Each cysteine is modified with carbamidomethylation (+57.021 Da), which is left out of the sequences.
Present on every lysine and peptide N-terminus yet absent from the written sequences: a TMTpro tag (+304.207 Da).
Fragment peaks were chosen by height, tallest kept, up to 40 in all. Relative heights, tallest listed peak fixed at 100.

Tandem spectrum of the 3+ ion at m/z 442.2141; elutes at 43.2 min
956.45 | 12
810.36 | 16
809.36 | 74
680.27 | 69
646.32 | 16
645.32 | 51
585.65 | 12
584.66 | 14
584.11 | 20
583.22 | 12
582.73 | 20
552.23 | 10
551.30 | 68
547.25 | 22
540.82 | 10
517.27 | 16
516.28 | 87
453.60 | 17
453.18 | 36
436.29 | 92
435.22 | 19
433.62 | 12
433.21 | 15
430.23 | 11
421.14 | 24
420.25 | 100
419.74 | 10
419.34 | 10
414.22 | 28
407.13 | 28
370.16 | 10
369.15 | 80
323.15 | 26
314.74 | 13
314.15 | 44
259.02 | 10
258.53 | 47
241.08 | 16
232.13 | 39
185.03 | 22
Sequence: DMEEFHGR - firm
PTMs: only the fixed ones
Molecular formula: C50[13C]7H86N14[15N]2O18S
Precursor error: +0.2 ppm
Explained intensity: 72%
Bonds covered: 6 of 7
Protein match: histidine kinase (KY5_1430c, A0A291Q4I7)
Protein positions: 182-189
Fragment assignments: 420.25 b1, 436.29 p-H2O 3+, 516.28 y4, 369.15 y3, 809.36 b4, 680.27 b3, 551.30 b2, 645.32 y5, 258.53 y4 2+, 232.13 y2, 453.18 y7 2+, 323.15 y5 2+, 421.14 b1 isotope, 547.25 b6 2+, 517.27 y4 isotope, 810.36 b4 isotope, 646.32 y5 isotope, 956.45 b5, 370.16 y3 isotope, 552.23 b2 isotope

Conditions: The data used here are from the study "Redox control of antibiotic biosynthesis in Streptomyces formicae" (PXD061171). Organism(s): Streptomyces formicae. Sample conditions: material: whole-cell biomass; medium: SFM agar; time: 5 days growth. Digest: trypsin. The instrument was Orbitrap Eclipse, and the fragmentation method was CID. Fragment m/z values are accurate only to about 0.5.